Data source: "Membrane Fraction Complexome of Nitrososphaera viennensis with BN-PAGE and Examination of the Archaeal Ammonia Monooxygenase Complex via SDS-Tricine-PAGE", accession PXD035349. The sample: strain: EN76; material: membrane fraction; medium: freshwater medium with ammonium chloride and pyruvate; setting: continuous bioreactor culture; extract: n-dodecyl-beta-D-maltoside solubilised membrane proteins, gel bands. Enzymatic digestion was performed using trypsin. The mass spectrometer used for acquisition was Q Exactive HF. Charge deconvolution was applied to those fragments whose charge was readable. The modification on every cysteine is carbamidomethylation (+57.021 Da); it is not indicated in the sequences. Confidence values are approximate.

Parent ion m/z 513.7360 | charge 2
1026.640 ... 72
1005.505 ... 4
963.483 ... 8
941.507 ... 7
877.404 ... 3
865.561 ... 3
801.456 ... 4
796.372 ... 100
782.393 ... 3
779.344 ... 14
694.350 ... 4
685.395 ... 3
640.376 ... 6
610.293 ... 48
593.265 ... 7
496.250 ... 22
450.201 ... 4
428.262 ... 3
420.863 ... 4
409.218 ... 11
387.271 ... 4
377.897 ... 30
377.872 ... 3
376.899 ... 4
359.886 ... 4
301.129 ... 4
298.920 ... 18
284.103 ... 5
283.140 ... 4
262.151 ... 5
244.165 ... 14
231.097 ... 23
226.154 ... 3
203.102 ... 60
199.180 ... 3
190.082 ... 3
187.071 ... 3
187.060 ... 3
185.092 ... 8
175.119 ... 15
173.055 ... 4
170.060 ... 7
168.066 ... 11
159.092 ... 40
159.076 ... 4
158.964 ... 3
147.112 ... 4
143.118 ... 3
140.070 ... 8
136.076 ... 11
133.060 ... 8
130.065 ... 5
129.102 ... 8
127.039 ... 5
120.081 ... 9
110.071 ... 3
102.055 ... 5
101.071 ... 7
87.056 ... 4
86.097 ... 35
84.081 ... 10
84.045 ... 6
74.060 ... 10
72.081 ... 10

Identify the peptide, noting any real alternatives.
1. TEWNSFSR (very strong)

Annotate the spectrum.
a1 74.060 | Imm-E-H2O 84.045 | Imm-N 87.056 | Imm-E 102.055 | Imm-F 120.081 | Imm-W 159.092 | y1 175.119 | a2 203.102 | b2 231.097 | y2 262.151 | internal WN 301.129 | y3 409.218 | y4 496.250 | y5-NH3 593.265 | y5 610.293 | y6-NH3 779.344 | y6 796.372

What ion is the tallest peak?
m/z 796.372 corresponds to y6, i.e. the last 6 residues (WNSFSR), charge 1+.

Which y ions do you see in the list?
y1, y2, y3, y4, y5 and y6.

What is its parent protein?
Putative SAM-dependent methyltransferase (NVIE_019750, A0A060HRS8), residues 258 to 265.

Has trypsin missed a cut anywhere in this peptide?
None.